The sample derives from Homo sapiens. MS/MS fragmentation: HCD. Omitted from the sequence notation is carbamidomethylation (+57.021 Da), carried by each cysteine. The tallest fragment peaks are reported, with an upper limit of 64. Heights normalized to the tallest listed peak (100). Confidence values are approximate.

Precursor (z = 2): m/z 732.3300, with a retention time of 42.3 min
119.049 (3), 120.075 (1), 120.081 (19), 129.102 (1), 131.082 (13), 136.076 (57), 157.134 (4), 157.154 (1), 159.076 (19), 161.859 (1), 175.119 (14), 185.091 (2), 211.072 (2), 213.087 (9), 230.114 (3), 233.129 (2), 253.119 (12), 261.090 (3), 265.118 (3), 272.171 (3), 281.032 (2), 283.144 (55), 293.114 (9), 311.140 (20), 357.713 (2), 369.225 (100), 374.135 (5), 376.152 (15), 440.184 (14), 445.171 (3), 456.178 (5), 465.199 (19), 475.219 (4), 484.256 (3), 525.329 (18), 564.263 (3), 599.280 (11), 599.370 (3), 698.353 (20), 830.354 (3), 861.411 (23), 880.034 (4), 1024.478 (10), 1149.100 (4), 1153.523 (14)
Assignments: y1+ 175.119, y2+ 272.171, y3+ 369.225, y4+ 484.256, y5+ 599.280, y6+ 698.353, y7+ 861.411, y8+ 1024.478, y9+ 1153.523, b2+ 311.140, b3+ 440.184, a2+ 283.144, internal DP-CO 185.091, internal DP 213.087, internal YE-CO 265.118, internal YE 293.114, internal YEY 456.178, Imm-F 120.081, Imm-Y 136.076
Candidates, best first: {"FYEYYVDDPPR": "near certain"}
Mods: none
Theoretical neutral mass: 1462.6405 Da
From protein: GTP cyclohydrolase 1 feedback regulatory protein (GCHFR, P30047)
Neutral mass: 1462.645 Da
Stretches of unproven order: F1-Y2